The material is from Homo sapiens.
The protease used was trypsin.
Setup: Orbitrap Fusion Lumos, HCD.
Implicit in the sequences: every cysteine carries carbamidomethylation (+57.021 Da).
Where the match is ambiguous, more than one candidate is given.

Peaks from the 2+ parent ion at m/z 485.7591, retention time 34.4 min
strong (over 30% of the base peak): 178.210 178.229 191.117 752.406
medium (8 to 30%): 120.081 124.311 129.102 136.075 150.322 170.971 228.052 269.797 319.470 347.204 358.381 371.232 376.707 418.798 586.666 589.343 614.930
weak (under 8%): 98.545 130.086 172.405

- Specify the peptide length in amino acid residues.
  Residues: 7.

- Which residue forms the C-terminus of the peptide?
  Arginine [R].

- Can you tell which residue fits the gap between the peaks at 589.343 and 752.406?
  The match is tyrosine (Y): gap 163.063, residue mass 163.063.

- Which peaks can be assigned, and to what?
  * 347.204 = y3 +TAR
* 589.343 = y4 +K[GG]
* 752.406 = y5 +Y
* 376.707 = y5^2+
* 191.117 = a2
* 120.081 = imm F
* 136.075 = imm Y

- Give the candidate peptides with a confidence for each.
  AFYK[GG]TAR, very strong

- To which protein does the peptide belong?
  Synaptobrevin homolog YKT6 (YKT6, O15498), residues 183 to 189.

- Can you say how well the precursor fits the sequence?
  theoretical_mz=485.7589; error=+0.4 ppm.

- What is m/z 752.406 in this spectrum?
  Assignment for m/z 752.406: y5, i.e. the last 5 residues (YKTAR), charge 1+.

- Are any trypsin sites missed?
  No missed cleavages.